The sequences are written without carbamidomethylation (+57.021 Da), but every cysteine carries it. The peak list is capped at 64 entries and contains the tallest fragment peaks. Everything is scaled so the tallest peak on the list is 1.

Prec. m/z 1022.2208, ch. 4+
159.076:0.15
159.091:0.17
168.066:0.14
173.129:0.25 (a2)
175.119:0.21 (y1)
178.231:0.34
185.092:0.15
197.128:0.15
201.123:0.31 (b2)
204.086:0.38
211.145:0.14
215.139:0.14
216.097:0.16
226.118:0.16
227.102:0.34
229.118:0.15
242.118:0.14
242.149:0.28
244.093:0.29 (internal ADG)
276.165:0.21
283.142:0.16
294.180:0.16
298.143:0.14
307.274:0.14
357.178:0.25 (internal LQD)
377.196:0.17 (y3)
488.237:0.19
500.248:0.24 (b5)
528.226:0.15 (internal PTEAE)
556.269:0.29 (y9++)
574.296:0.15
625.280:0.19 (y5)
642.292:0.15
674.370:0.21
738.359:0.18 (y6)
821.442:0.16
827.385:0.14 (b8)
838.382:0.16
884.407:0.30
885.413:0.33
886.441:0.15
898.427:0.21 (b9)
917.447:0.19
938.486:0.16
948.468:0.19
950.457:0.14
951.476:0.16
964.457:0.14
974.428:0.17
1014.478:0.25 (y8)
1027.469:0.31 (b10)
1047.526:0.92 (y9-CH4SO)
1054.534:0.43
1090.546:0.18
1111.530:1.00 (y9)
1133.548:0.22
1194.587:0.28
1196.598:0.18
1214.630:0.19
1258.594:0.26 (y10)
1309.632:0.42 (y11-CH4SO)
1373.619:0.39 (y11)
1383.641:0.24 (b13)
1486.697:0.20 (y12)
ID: SLGQNPTEAELQDMINEVDADGNGTIDFPEFLTM(+15.99)MAR [high]; or SLGQNPTEAELQDMINEVDADGNGTIDFPEFLTMM(+15.99)AR [very low]
Elemental formula: C172H269N45O64S3 | Calculated monoisotopic mass: 4084.8340 Da | Precursor mass error: +4.9 ppm | Intensity explained: 46% | Bond coverage: 15 of 36 | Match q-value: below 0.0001 | Order not fixed by the main ion series: S1-L2, G3-N5, P6-E8, L11-D13, M14-T25, E30-F31, T33-M34, M35-A36

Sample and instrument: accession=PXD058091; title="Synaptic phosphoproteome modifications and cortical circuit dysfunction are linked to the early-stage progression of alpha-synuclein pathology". In terms of species, the sample is from Mus musculus. Recorded for this sample: strain: C57; material: sensorimotor cortex homogenate; treatment: monomeric alpha-synuclein (control); time: 3 months post-injection; extract: phosphopeptide enrichment (PolyMAC). The peptides come from proteins digested with trypsin. Instrument and fragmentation method: Orbitrap Fusion Lumos, HCD.